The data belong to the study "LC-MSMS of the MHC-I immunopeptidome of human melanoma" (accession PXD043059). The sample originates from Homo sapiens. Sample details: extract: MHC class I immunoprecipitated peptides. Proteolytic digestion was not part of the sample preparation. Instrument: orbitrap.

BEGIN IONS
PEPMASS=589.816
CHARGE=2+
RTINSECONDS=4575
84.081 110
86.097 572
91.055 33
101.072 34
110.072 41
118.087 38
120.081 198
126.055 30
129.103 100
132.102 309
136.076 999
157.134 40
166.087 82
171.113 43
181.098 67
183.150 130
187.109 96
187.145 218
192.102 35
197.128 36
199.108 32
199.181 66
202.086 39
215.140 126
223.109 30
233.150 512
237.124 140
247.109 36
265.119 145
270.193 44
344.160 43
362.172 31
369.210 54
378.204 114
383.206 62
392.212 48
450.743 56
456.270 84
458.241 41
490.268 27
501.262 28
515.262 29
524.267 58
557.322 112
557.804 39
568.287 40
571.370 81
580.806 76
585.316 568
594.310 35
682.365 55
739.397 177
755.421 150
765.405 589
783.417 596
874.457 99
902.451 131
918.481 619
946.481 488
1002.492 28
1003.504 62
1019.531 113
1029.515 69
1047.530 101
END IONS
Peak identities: 86.097 = Imm-L/I, 132.102 = y1, 136.076 = Imm-Y, 171.113 = internal PT-CO, 181.098 = internal PT-H2O, 199.108 = internal PT, 215.140 = y2-H2O, 233.150 = y2, 237.124 = internal TY-CO, 247.109 = internal TY-H2O, 265.119 = internal TY, 270.193 = b2, 344.160 = internal PTY-H2O, 362.172 = internal PTY, 378.204 = y3-H2O, 383.206 = b6-H2O^2, 392.212 = b6^2, 456.270 = b3, 515.262 = b8-H2O^2, 524.267 = b8^2, 557.322 = a4, 568.287 = b4-NH3, 580.806 = parent-H2O^2, 585.316 = b4, 594.310 = y5, 682.365 = b5, 755.421 = a6, 765.405 = b6-H2O, 783.417 = b6, 918.481 = a7, 946.481 = b7, 1019.531 = a8, 1029.515 = b8-H2O, 1047.530 = b8
Top candidate: RIWEPTYTI [secure]
Modifications: none; Protein: E3 ubiquitin-protein ligase HECTD1 (HECTD1, Q9ULT8); Location: 1866-1874; Protein's organism: Homo sapiens; Stretches of unproven order: R1-I2